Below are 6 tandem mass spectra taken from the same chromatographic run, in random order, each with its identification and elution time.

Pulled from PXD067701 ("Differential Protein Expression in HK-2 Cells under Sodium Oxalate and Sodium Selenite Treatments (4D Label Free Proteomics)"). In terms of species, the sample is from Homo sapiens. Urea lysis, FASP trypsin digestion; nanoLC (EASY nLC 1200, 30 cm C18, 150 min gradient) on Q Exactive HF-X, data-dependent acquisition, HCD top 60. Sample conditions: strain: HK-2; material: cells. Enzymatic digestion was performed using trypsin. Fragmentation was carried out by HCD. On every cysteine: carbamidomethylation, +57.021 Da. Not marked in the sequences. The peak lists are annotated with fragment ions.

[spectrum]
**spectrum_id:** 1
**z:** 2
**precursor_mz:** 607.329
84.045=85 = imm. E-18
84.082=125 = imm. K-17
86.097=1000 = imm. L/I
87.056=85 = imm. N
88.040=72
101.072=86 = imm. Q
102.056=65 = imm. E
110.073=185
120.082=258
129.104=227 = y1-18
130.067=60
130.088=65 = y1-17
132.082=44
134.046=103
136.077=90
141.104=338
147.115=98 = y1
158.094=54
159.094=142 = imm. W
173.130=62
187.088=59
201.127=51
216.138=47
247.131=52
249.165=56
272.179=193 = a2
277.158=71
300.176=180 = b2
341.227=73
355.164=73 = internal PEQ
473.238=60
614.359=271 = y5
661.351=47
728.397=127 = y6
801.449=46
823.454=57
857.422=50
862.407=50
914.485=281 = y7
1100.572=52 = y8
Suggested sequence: IWWNPEQLK
Match probability: 99%
Next best: none
RT: 71.0 min

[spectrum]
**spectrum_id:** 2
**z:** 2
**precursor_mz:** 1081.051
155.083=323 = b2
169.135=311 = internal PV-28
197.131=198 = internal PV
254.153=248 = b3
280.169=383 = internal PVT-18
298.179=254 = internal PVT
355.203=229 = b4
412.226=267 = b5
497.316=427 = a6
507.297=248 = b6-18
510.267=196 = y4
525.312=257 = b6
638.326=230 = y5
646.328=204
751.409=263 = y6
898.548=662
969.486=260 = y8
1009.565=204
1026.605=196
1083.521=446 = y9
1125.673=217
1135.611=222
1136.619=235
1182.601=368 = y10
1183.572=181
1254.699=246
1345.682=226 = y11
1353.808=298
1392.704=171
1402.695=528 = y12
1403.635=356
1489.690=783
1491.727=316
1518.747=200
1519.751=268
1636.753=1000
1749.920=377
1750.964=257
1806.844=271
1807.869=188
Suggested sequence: GPVTGIFSGYVNSMLQEYAK
Match probability: 99%
Next best: none
RT: 138.9 min

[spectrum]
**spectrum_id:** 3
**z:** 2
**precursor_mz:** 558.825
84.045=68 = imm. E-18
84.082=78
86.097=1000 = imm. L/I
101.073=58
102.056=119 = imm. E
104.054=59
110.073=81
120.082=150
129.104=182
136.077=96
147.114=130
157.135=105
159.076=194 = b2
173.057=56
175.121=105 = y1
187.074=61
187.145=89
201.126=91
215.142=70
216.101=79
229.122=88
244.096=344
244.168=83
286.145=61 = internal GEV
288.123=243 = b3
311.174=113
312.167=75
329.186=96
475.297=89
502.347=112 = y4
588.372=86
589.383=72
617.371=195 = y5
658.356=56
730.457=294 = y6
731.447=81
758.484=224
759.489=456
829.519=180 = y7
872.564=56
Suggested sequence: TGEVLDILTR
Match probability: 99%
Next best: none
RT: 69.2 min

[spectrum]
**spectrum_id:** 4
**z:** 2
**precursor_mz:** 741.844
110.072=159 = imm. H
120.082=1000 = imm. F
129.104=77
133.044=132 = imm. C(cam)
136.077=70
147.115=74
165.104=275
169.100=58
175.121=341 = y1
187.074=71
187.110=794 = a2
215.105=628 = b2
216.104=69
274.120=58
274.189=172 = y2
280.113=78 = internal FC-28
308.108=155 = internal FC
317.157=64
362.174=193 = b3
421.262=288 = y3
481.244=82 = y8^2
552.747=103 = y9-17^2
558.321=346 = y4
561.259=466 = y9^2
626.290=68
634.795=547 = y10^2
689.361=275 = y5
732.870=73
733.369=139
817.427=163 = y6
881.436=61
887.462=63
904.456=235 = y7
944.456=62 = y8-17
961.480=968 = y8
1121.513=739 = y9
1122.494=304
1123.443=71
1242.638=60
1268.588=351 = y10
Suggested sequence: DVFCGSQMHFVR
Match probability: 99%
Next best: none
RT: 38.5 min

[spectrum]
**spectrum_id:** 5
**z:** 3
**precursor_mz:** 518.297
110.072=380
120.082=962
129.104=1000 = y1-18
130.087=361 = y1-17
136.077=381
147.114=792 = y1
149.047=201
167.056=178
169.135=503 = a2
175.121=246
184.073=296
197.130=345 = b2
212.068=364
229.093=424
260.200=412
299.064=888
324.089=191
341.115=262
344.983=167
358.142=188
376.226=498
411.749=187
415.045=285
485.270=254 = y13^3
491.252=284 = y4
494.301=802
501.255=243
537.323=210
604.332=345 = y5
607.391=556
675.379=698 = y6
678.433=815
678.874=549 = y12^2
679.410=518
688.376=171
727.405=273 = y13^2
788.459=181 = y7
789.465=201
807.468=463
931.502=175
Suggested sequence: VPPDKDLLALEQSK
Match probability: 99%
Next best: none
RT: 35.0 min

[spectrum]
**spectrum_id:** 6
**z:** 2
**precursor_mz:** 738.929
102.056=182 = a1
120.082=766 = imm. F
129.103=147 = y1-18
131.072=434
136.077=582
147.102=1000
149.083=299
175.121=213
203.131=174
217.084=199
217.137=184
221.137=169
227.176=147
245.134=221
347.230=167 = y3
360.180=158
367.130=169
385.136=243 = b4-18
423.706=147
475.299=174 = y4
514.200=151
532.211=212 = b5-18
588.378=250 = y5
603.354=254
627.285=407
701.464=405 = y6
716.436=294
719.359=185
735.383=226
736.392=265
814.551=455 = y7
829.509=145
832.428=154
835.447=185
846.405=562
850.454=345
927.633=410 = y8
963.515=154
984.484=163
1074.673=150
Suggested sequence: EGDTFLLLIQSLK
Match probability: 99%
Next best: none
RT: 141.2 min